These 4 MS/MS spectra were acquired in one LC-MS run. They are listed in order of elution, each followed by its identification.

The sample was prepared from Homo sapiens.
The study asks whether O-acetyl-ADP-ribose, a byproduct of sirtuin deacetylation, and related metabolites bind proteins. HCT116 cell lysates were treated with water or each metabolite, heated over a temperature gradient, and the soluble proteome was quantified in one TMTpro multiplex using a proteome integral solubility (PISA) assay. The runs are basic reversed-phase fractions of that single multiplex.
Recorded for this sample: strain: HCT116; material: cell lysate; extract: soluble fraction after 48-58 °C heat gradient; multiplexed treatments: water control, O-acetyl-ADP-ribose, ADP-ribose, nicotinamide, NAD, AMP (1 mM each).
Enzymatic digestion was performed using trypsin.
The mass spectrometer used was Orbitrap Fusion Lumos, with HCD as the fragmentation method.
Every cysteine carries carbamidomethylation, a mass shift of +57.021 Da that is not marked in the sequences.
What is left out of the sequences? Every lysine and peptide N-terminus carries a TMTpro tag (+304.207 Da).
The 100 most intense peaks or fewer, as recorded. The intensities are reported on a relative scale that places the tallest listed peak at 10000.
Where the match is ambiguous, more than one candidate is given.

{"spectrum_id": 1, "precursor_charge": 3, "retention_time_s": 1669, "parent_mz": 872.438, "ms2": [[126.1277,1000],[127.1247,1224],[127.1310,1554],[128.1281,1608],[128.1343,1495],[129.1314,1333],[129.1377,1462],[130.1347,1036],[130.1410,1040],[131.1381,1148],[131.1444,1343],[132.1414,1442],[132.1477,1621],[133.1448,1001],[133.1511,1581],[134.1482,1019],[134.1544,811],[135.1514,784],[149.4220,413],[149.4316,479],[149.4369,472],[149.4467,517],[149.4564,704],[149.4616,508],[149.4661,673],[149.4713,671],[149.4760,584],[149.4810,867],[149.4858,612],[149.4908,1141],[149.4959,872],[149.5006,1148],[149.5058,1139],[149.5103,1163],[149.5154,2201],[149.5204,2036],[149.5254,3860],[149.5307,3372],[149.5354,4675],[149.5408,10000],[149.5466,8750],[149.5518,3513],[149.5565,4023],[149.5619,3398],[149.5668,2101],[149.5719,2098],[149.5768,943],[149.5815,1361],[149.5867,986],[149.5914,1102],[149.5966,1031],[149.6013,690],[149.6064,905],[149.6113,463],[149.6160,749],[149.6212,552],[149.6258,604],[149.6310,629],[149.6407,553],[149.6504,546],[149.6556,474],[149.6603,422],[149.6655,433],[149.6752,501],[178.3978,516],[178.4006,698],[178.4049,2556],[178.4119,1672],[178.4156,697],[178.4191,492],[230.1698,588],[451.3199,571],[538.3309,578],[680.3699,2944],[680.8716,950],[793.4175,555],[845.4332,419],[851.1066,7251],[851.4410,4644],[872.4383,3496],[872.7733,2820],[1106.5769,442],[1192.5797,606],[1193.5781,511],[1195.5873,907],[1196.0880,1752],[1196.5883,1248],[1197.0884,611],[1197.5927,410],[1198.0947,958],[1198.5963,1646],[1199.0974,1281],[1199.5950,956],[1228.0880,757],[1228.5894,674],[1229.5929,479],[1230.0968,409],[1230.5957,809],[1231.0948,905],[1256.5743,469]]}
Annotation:
ion	m/z
y1 +K	451.3199
y6	1106.5769
y8++ +PR	680.3699
y10++ +PE	793.4175
b8	1256.5743
b8-CH4SO	1192.5797
a2	538.3309
a8	1228.5894
precursor-CH4SO+++	851.1066
precursor+++	872.4383
tag reporter	126.1277
tag reporter	127.1247
tag reporter	127.1310
tag reporter	128.1281
tag reporter	128.1343
tag reporter	129.1314
tag reporter	129.1377
tag reporter	130.1347
tag reporter	130.1410
tag reporter	131.1381
tag reporter	131.1444
tag reporter	132.1414
tag reporter	132.1477
tag reporter	133.1448
tag reporter	133.1511
tag reporter	134.1482
tag reporter	134.1544
tag reporter	135.1514
y8++ iso1	680.8716
precursor-CH4SO+++ iso1	851.4410
precursor+++ iso1	872.7733
b8-CH4SO iso1	1193.5781
a8 iso1	1229.5929
Candidate: NFM[+15.9949]ESTPEPRPNEWEK - 0.85 / none of these - 0.15
From protein: Band 4.1-like protein 2 (EPB41L2, O43491) | Taxon: Homo sapiens | Neutral mass: 2614.292 Da

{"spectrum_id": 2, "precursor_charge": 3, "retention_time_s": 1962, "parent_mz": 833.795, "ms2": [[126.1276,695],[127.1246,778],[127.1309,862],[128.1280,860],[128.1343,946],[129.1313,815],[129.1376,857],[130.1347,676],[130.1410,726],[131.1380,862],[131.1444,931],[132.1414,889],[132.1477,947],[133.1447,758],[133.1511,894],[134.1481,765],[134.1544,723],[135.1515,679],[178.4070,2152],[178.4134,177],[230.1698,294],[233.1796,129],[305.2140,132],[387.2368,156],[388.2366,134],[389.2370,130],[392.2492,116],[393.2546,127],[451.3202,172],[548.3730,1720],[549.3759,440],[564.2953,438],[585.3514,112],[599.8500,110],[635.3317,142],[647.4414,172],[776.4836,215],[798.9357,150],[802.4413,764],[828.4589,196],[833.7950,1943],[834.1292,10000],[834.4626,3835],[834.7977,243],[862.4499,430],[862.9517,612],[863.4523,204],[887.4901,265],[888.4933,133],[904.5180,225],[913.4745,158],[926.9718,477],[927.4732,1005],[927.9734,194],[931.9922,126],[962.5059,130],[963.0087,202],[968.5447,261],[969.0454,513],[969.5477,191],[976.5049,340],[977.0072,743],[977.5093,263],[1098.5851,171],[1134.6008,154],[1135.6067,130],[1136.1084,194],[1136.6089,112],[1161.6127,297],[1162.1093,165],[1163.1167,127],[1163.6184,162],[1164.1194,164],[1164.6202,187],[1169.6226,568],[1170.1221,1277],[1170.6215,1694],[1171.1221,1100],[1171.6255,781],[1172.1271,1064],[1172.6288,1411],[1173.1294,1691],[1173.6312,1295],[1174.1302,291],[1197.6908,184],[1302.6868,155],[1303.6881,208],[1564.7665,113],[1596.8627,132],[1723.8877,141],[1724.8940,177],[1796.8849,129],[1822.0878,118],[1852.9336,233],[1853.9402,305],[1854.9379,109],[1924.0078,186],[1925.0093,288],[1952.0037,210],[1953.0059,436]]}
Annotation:
ion	m/z
y1 +K	451.3202
y2 +P	548.3730
y3 +V	647.4414
y4 +E	776.4836
y9	1302.6868
y15++	968.5447
b3 +GSD	564.2953
b4 +A	635.3317
b6 +LR	904.5180
b9 +PPV	1197.6908
b14	1723.8877
b14++	862.4499
b15 +E	1852.9336
b15++	926.9718
b16 +V	1952.0037
b16++	976.5049
b6-NH3	887.4901
a16	1924.0078
precursor+++	833.7950
cleaved tag	305.2140
tag reporter	126.1276
tag reporter	127.1246
tag reporter	127.1309
tag reporter	128.1280
tag reporter	128.1343
tag reporter	129.1313
tag reporter	129.1376
tag reporter	130.1347
tag reporter	130.1410
tag reporter	131.1380
tag reporter	131.1444
tag reporter	132.1414
tag reporter	132.1477
tag reporter	133.1447
tag reporter	133.1511
tag reporter	134.1481
tag reporter	134.1544
tag reporter	135.1515
y2 iso1	549.3759
b14++ iso1	862.9517
b14++ iso2	863.4523
b6-NH3 iso1	888.4933
b15++ iso1	927.4732
b15++ iso2	927.9734
y15++ iso1	969.0454
y15++ iso2	969.5477
b16++ iso1	977.0072
b16++ iso2	977.5093
y9 iso1	1303.6881
b14 iso1	1724.8940
b15 iso1	1853.9402
b15 iso2	1854.9379
a16 iso1	1925.0093
b16 iso1	1953.0059
Candidate: GSDALRPPVPQGEDEVPK - 0.99
From protein: EH domain-binding protein 1-like protein 1 (EHBP1L1, Q8N3D4) | Taxon: Homo sapiens | Neutral mass: 2498.363 Da

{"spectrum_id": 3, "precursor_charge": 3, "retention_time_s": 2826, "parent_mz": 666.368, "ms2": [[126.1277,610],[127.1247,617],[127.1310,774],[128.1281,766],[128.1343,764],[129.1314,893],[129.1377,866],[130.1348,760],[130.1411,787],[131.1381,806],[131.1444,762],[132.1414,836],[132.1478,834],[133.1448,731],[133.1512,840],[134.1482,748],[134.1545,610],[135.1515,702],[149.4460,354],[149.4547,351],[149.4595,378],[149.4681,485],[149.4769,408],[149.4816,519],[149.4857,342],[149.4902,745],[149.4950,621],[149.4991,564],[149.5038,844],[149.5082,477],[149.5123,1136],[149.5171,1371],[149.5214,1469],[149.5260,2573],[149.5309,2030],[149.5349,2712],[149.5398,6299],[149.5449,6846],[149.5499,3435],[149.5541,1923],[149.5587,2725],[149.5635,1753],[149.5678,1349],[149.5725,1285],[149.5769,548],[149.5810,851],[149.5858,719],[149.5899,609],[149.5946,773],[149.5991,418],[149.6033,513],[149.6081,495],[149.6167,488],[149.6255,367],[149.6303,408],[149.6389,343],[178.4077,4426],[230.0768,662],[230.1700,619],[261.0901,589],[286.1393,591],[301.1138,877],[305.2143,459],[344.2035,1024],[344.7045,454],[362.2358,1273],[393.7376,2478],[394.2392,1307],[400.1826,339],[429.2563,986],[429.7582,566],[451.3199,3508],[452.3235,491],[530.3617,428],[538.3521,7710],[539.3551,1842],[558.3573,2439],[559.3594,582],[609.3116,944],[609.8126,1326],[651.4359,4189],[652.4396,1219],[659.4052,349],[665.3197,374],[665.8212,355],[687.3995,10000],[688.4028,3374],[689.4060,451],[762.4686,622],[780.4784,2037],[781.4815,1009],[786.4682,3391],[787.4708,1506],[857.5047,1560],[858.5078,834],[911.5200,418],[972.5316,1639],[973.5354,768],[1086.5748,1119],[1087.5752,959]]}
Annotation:
ion	m/z
y1 +K	451.3199
y2 +S	538.3521
y3 +L	651.4359
y4 +E	780.4784
y5 +M	911.5200
b1 +G	362.2358
b3 +PV	558.3573
b4 +E	687.3995
b5 +V	786.4682
b6 +A	857.5047
b7 +D	972.5316
b8 +N	1086.5748
y4-H2O	762.4686
a3	530.3617
a4	659.4052
int VAD	286.1393
int ADN	301.1138
int VADN	400.1826
cleaved tag	305.2143
tag reporter	126.1277
tag reporter	127.1247
tag reporter	127.1310
tag reporter	128.1281
tag reporter	128.1343
tag reporter	129.1314
tag reporter	129.1377
tag reporter	130.1348
tag reporter	130.1411
tag reporter	131.1381
tag reporter	131.1444
tag reporter	132.1414
tag reporter	132.1478
tag reporter	133.1448
tag reporter	133.1512
tag reporter	134.1482
tag reporter	134.1545
tag reporter	135.1515
y1 iso1	452.3235
y2 iso1	539.3551
b3 iso1	559.3594
y3 iso1	652.4396
b4 iso1	688.4028
b4 iso2	689.4060
y4 iso1	781.4815
b5 iso1	787.4708
b6 iso1	858.5078
b7 iso1	973.5354
b8 iso1	1087.5752
Candidate: GPVEVADNMELSK - 0.99
From protein: Outer kinetochore KNL1 complex subunit KNL1 (KNL1, Q8NG31) | Taxon: Homo sapiens | Neutral mass: 1996.082 Da

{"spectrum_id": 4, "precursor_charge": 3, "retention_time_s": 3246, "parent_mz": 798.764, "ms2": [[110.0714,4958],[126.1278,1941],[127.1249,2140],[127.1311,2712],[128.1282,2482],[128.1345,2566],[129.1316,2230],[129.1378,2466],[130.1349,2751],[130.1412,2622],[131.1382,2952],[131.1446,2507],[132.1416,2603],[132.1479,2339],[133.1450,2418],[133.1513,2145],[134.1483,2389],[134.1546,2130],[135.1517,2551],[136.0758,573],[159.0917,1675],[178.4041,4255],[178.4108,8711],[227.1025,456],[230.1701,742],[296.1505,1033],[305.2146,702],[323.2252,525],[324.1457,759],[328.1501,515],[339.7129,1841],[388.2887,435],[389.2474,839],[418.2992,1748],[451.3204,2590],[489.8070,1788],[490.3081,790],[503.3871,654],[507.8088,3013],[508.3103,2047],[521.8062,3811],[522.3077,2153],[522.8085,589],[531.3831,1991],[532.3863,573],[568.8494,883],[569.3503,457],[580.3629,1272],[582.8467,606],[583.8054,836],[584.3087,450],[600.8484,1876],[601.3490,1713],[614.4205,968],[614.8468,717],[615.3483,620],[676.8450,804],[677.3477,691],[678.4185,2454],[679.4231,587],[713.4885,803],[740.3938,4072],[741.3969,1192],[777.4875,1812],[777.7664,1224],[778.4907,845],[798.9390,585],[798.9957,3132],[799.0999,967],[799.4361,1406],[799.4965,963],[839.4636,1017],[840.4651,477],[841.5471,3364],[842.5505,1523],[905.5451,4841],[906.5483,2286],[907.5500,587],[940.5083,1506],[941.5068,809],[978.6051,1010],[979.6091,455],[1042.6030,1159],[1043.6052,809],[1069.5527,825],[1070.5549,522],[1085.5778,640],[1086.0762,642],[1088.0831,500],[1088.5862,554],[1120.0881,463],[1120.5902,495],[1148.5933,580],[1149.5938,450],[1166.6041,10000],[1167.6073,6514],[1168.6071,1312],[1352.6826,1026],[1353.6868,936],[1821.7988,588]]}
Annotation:
ion	m/z
y1 +K	451.3204
y2 +E	580.3629
y3 +C	740.3938
y4 +V	839.4636
y5 +T	940.5083
y6 +E	1069.5527
y7 +P	1166.6041
y7++	583.8054
y8 +W	1352.6826
y8++	676.8450
b1 +L	418.2992
b2 +I	531.3831
b3 +M[+15.9949]	678.4185
b4 +V	777.4875
b5 +Q	905.5451
b6 +H	1042.6030
b6++	521.8062
b7++ +W	614.8468
y7-H2O	1148.5933
b3-CH4SO	614.4205
b4-CH4SO	713.4885
b5-CH4SO	841.5471
b6-CH4SO	978.6051
a2	503.3871
int PE	227.1025
int HW-CO	296.1505
int HW	324.1457
int PET	328.1501
immonium H	110.0714
immonium W	159.0917
cleaved tag	305.2146
tag reporter	126.1278
tag reporter	127.1249
tag reporter	127.1311
tag reporter	128.1282
tag reporter	128.1345
tag reporter	129.1316
tag reporter	129.1378
tag reporter	130.1349
tag reporter	130.1412
tag reporter	131.1382
tag reporter	131.1446
tag reporter	132.1416
tag reporter	132.1479
tag reporter	133.1450
tag reporter	133.1513
tag reporter	134.1483
tag reporter	134.1546
tag reporter	135.1517
b6++ iso1	522.3077
b6++ iso2	522.8085
b2 iso1	532.3863
y7++ iso1	584.3087
b7++ iso1	615.3483
y8++ iso1	677.3477
b3 iso1	679.4231
y3 iso1	741.3969
b4 iso1	778.4907
y4 iso1	840.4651
b5-CH4SO iso1	842.5505
b5 iso1	906.5483
b5 iso2	907.5500
y5 iso1	941.5068
b6-CH4SO iso1	979.6091
b6 iso1	1043.6052
y6 iso1	1070.5549
y7-H2O iso1	1149.5938
y7 iso1	1167.6073
y7 iso2	1168.6071
y8 iso1	1353.6868
Candidate: LIM[+15.9949]VQHWPETVCEK - 0.99
From protein: Ribonuclease T2 (RNASET2, O00584) | Taxon: Homo sapiens | Neutral mass: 2393.270 Da